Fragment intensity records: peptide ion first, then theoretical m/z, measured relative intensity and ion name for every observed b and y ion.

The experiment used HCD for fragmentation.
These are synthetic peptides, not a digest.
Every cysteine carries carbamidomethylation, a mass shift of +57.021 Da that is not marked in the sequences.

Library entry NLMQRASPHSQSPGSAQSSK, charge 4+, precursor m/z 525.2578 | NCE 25
147.11 76 y1
225.12 28 y4^2
228.13 131 b2
304.16 88 y6^2
321.18 61 y3
381.19 244 y8^2
446.55 56 b12^3
449.24 74 y4
497.91 40 b14^3
580.62 135 y17^3
600.78 33 y12^2
607.30 114 y6
624.30 999 y18^3
625.81 47 b11^2
643.33 65 b5
649.31 32 y13^2
661.99 218 y19^3
664.33 152 y7
669.32 246 b12^2
746.36 104 b14^2
761.38 171 y8
789.88 35 b15^2
848.41 43 y9

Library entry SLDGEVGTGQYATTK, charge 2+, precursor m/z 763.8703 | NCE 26
147.11 25 y1
201.12 138 b2
248.16 59 y2
316.15 133 b3
349.21 92 y3
373.17 55 b4
420.25 66 y4
502.21 184 b5
513.27 33 y10^2
583.31 49 y5
601.28 120 b6
606.30 15 y12^2
658.30 23 b7
663.81 41 y13^2
711.37 28 y6
720.35 14 y14^2
759.35 28 b8
768.39 192 y7
816.37 7 b9
869.44 146 y8
926.46 999 y9
944.43 13 b10
1025.53 525 y10
1107.50 16 b11
1154.57 58 y11
1178.53 14 b12
1211.59 134 y12
1279.58 8 b13
1326.62 210 y13

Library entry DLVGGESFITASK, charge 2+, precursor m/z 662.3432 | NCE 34
147.11 186 y1
229.12 999 b2
234.14 126 y2
305.18 94 y3
328.19 60 b3
385.21 28 b4
406.23 339 y4
470.24 21 y9^2
519.31 127 y5
548.29 23 y11^2
666.38 60 y6
753.41 144 y7
882.46 52 y8
939.48 162 y9
996.50 583 y10
1095.57 129 y11

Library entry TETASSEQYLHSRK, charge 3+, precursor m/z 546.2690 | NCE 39
147.11 481 y1
231.10 999 b2
264.16 69 y4^2
303.21 122 y2
332.15 108 b3
390.25 414 y3
527.30 837 y4
530.78 137 y8^2
574.30 280 y9^2
617.81 496 y10^2
640.39 522 y5
653.33 251 y11^2
703.85 248 y12^2
803.45 552 y6
931.51 285 y7
1060.55 114 y8
1147.59 116 y9
1234.62 252 y10

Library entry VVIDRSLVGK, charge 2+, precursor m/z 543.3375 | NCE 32
147.11 198 y1
199.14 421 b2
204.13 673 y2
303.20 144 y3
312.23 13 b3
330.21 33 y6^2
335.70 9 b6^2
387.73 10 y7^2
392.24 13 b7^2
416.29 13 y4
427.26 21 b4
444.27 283 y8^2
493.80 382 y9^2
503.32 26 y5
583.36 34 b5
659.42 124 y6
670.39 64 b6
774.45 230 y7
783.47 321 b7
882.54 482 b8
887.53 999 y8
939.56 184 b9
986.60 143 y9

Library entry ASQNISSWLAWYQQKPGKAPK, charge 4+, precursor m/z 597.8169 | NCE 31
147.11 117 y1
159.08 82 b2
244.17 216 y2
315.20 79 y3
401.18 69 b4
427.27 11 y8^2
444.25 32 y11^3
467.93 16 y12^3
491.30 29 y9^2
505.62 11 y13^3
514.26 105 b5
572.83 335 y10^2
597.37 999 y6
601.29 25 b6
663.36 9 y17^3
665.87 393 y11^2
688.33 50 b7
701.38 758 y18^3
701.39 758 y12^2
725.47 62 y7
757.93 287 y13^2
850.97 46 y14^2
853.53 48 y8
874.41 65 b8
894.48 57 y15^2
938.00 81 y16^2
944.97 11 b16^2
981.58 38 y9
987.49 12 b9
1051.56 14 y18^2
1058.53 14 b10
1144.65 42 y10
1330.73 12 y11

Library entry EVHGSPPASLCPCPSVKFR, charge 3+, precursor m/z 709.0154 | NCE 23
175.12 62 y1
229.12 20 b2
322.19 38 y2
352.67 34 b7^2
366.18 410 b3
367.22 92 y6^2
388.19 24 b8^2
423.20 146 b4
431.71 127 b9^2
447.24 13 y7^2
450.28 54 y3
488.25 182 b10^2
495.76 999 y8^2
510.23 334 b5
568.26 193 b11^2
575.78 395 y9^2
607.28 23 b6
616.79 13 b12^2
675.84 89 y11^2
696.81 25 b13^2
733.44 404 y6
759.88 60 y13^2
775.37 95 b8
808.41 587 y14^2
851.92 119 y15^2
862.41 185 b9
880.43 422 y16^2
893.47 58 y7
948.96 75 y17^2
975.49 277 b10
990.52 928 y8
1135.52 183 b11
1150.55 110 y9